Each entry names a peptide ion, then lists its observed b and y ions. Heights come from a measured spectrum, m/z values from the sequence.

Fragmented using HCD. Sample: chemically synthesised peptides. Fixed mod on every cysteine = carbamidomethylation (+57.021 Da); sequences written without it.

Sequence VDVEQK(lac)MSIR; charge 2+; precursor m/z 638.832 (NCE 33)
(963.493,999) (y7)
(834.450,914) (y6)
(175.119,660) (y1)
(706.392,537) (y5)
(215.103,513) (b2)
(506.276,500) (y4)
(1062.561,394) (y8)
(375.235,386) (y3)
(1177.588,367) (y9)
(314.171,219) (b3)
(288.203,202) (y2)
(443.214,59) (b4)
(417.729,37) (y6(2+))

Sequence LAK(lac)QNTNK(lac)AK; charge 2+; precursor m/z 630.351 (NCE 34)
(747.400,999) (y6)
(875.458,790) (y7)
(385.245,509) (b3)
(147.113,464) (y1)
(218.150,454) (y2)
(1075.574,425) (y8)
(633.357,347) (y5)
(538.291,321) (y8(2+))
(1146.611,246) (y9)
(842.437,218) (b7)
(185.128,198) (b2)
(418.266,197) (y3)
(532.309,133) (y4)
(521.780,101) (b8(2+))

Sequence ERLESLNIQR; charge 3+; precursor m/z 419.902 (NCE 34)
(530.305,999) (y4)
(175.119,910) (y1)
(615.310,903) (b5)
(528.278,624) (b4)
(303.178,572) (y2)
(416.262,506) (y3)
(286.151,423) (b2)
(842.437,171) (b7)
(728.394,162) (b6)
(399.235,130) (b3)
(643.389,57) (y5)
(730.421,34) (y6)
(208.634,23) (y3(2+))

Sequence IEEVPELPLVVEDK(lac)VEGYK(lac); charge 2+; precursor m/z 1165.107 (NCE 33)
(372.177,999) (b3)
(243.134,869) (b2)
(1519.789,627) (y12)
(1210.584,271) (y9)
(1858.968,249) (y15)
(1111.515,206) (y8)
(867.446,145) (y6)
(471.245,135) (b4)
(1309.652,126) (y10)
(568.261,121) (y4)
(982.473,82) (y7)
(1632.873,82) (y13)
(667.330,71) (y5)
(810.424,49) (b7)
(697.340,46) (b6)
(1422.736,40) (y11)
(929.988,38) (y15(2+))
(760.398,36) (y12(2+))

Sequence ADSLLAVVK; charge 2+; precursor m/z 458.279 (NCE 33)
(529.371,999) (y5)
(729.487,691) (y7)
(187.071,678) (b2)
(246.181,564) (y2)
(416.287,564) (y4)
(147.113,352) (y1)
(345.250,294) (y3)
(642.455,260) (y6)
(274.103,250) (b3)
(844.514,215) (y8)
(500.271,112) (b5)
(387.187,36) (b4)
(265.189,14) (y5(2+))
(571.309,11) (b6)
(321.731,9) (y6(2+))

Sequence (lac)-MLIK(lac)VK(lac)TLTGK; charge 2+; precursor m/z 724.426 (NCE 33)
(317.153,999) (b2)
(1018.614,887) (y8)
(818.498,741) (y7)
(719.430,567) (y6)
(430.237,407) (b3)
(305.182,400) (y3)
(519.314,373) (y5)
(1131.698,320) (y9)
(204.134,272) (y2)
(630.353,244) (b4)
(204.069,203) (b1)
(418.266,175) (y4)
(509.811,164) (y8(2+))
(147.113,91) (y1)
(729.422,79) (b5)
(566.353,76) (y9(2+))
(1244.782,55) (y10)
(365.214,5) (b5(2+))
(409.753,5) (y7(2+))

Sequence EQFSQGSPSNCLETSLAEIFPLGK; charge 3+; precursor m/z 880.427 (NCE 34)
(414.271,999) (y4)
(561.340,327) (y5)
(874.503,319) (y8)
(204.134,310) (y2)
(258.108,184) (b2)
(803.466,179) (y7)
(1175.667,166) (y11)
(764.321,146) (b7)
(1304.710,131) (y12)
(987.587,128) (y9)
(1074.619,113) (y10)
(674.424,101) (y6)
(317.218,92) (y3)
(405.177,72) (b3)
(147.113,58) (y1)
(620.267,39) (b5)
(492.209,38) (b4)
(1417.794,34) (y13)
(677.289,34) (b6)
(1222.479,32) (b11)

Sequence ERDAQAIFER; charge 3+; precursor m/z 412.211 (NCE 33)
(451.230,999) (y3)
(175.119,514) (y1)
(600.274,370) (b5)
(671.311,328) (b6)
(564.314,316) (y4)
(635.351,279) (y5)
(304.162,205) (y2)
(472.215,183) (b4)
(401.178,150) (b3)
(286.151,62) (b2)
(226.119,56) (y3(2+))
(300.640,26) (b5(2+))
(784.395,14) (b7)
(282.661,12) (y4(2+))
(236.611,11) (b4(2+))

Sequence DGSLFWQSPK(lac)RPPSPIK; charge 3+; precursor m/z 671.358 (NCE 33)
(260.088,999) (b3)
(147.113,985) (y1)
(1091.657,655) (y9)
(1178.689,529) (y10)
(260.197,441) (y2)
(173.056,335) (b2)
(546.332,328) (y9(2+))
(589.848,321) (y10(2+))
(357.250,298) (y3)
(746.917,290) (y12(2+))
(638.387,284) (y6)
(920.509,224) (y15(2+))
(820.451,222) (y13(2+))
(653.878,186) (y11(2+))
(1306.748,173) (y11)
(373.172,106) (b4)
(794.488,100) (y7)
(520.240,58) (b5)
(994.604,52) (y8)

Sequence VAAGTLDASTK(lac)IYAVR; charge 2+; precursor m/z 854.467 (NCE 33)
(1195.632,999) (y10)
(1080.605,629) (y9)
(1009.568,533) (y8)
(1308.716,458) (y11)
(171.113,257) (b2)
(922.536,237) (y7)
(508.288,213) (y4)
(1466.785,203) (y13)
(175.119,174) (y1)
(1409.763,159) (y12)
(345.224,139) (y3)
(821.488,127) (y6)
(621.372,127) (y5)
(1537.822,108) (y14)
(274.187,60) (y2)
(242.150,59) (b3)
(400.219,41) (b5)
(299.171,37) (b4)
(628.330,24) (b7)
(513.303,14) (b6)
(1608.859,10) (y15)

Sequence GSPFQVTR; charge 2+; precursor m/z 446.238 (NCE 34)
(650.362,999) (y5)
(503.294,838) (y4)
(747.415,411) (y6)
(374.211,396) (y6(2+))
(375.235,278) (y3)
(175.119,126) (y1)
(276.167,101) (y2)
(145.061,77) (b2)
(325.685,22) (y5(2+))
(242.114,8) (b3)
(417.727,7) (y7(2+))
(252.150,5) (y4(2+))

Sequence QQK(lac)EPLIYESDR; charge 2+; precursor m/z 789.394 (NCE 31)
(992.505,999) (y8)
(669.284,402) (y5)
(175.119,386) (y1)
(1321.663,270) (y10)
(1121.547,237) (y9)
(782.368,211) (y6)
(257.124,183) (b2)
(377.178,149) (y3)
(506.221,107) (y4)
(457.241,75) (b3)
(496.756,64) (y8(2+))
(895.452,63) (y7)
(683.336,31) (b5)
(290.146,27) (y2)
(586.283,24) (b4)
(1288.642,21) (b10)
(909.504,10) (b7)
(661.335,10) (y10(2+))
(644.825,8) (b10(2+))
(455.256,4) (b7(2+))
(1403.669,2) (b11)
(1449.722,1) (y11)

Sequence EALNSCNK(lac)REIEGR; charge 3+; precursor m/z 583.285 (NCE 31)
(201.087,999) (b2)
(232.140,693) (y2)
(537.289,571) (y8(2+))
(380.209,307) (y6(2+))
(480.267,281) (y7(2+))
(175.119,244) (y1)
(361.183,205) (y3)
(474.267,202) (y4)
(603.310,121) (y5)
(314.171,96) (b3)
(637.793,31) (b10(2+))
(515.246,29) (b5)
(717.841,27) (y11(2+))
(809.902,13) (y13(2+))
(774.383,12) (y12(2+))
(237.637,10) (y4(2+))
(675.277,6) (b6)
(759.411,5) (y6)
(1274.579,2) (b10)